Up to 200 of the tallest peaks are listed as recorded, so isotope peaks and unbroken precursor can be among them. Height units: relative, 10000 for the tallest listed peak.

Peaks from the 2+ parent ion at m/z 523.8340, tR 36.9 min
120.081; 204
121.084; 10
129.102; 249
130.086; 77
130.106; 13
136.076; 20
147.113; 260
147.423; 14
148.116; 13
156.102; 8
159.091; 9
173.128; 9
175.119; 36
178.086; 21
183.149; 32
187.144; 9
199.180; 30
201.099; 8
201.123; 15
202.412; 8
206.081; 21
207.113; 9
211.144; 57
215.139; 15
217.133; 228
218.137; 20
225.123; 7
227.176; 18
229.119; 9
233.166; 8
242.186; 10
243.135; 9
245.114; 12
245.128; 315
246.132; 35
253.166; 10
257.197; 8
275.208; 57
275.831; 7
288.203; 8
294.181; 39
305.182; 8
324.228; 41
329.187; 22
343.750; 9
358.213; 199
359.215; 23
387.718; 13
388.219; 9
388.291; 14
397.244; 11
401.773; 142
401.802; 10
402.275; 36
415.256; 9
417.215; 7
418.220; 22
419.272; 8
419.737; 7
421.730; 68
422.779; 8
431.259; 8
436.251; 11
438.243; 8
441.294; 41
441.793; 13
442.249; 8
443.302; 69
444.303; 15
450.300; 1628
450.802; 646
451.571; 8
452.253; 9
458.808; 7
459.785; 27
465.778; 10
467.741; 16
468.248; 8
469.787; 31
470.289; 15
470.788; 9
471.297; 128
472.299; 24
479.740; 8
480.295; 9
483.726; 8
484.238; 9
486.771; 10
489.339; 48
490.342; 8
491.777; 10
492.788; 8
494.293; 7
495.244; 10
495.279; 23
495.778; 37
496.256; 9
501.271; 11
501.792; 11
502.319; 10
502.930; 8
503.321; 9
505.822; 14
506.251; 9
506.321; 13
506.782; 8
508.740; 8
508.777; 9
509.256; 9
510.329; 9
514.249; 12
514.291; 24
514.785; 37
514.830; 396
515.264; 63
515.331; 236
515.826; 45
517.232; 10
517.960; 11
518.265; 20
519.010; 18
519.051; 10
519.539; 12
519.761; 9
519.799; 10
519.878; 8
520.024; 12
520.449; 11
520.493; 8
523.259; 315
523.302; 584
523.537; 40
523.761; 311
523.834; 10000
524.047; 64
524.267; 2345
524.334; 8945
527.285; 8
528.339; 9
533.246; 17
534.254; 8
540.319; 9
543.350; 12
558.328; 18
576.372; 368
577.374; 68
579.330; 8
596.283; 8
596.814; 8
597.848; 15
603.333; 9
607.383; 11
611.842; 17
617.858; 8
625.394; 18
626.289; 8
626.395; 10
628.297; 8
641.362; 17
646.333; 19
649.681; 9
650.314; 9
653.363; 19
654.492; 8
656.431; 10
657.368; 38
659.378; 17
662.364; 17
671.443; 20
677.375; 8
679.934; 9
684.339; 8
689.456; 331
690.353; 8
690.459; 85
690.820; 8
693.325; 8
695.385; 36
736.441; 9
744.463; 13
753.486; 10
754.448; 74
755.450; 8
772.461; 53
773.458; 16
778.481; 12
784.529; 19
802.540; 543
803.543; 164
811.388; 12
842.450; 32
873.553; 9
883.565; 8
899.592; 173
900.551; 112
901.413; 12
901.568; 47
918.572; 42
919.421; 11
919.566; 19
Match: FPLISTLKK
Estimated confidence: 0.99
Competing matches: none
Formula: C51H87N11O12
Mass error: -0.1 ppm
Bonds covered: 8 of 8
Stretches of unproven order: none
Annotation: 147.11 [y1]; 275.21 [y2]; 388.29 [y3]; 489.34 [y4]; 576.37 [y5]; 689.46 [y6]; 802.54 [y7]; 401.77 [y7²⁺]; 899.59 [y8]; 450.30 [y8²⁺]; 245.13 [b2]; 358.21 [b3]; 471.30 [b4]; 558.33 [b5]; 659.38 [b6]; 772.46 [b7]; 900.55 [b8]; 129.10 [y1-H2O]; 130.09 [y1-NH3]; 257.20 [y2-H2O]; 671.44 [y6-H2O]; 784.53 [y7-H2O]; 441.29 [y8-H2O²⁺]; 540.32 [b5-H2O]; 641.36 [b6-H2O]; 754.45 [b7-H2O]; 217.13 [a2]; 443.30 [a4]; 744.46 [a7]; 514.83 [precursor-H2O²⁺]; 523.83 [precursor²⁺]; 173.13 [int(IS-CO)]; 183.15 [int(PL-CO)]; 187.14 [int(TL-CO)]; 199.18 [int(LI-CO)]; 201.12 [int(IS)]; 211.14 [int(PL)]; 215.14 [int(TL)]; 227.18 [int(LI)]; 242.19 [int(LK)]; 324.23 [int(PLI)]; 415.26 [int(LIST)]; 625.39 [int(PLISTL)]; 120.08 [F immonium]; 121.08 [F immonium+i]; 130.11 [y1-H2O+i]; 148.12 [y1+i]; 218.14 [a2+i]; 246.13 [b2+i]; 359.22 [b3+i]; 402.28 [y7²⁺+i]; 441.79 [y8-H2O²⁺+i]; 444.30 [a4+i]; 450.80 [y8²⁺+i]; 472.30 [b4+i]; 490.34 [y4+i]; 515.33 [precursor-H2O²⁺+i]; 524.33 [precursor²⁺+i]; 577.37 [y5+i]; 626.40 [int(PLISTL)+i]; 690.46 [y6+i]; 755.45 [b7-H2O+i]; 773.46 [b7+i]; 803.54 [y7+i]

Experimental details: Recorded for this sample: run type: standard. Fragmentation used: HCD. No biological sample was used; the peptides were synthesised.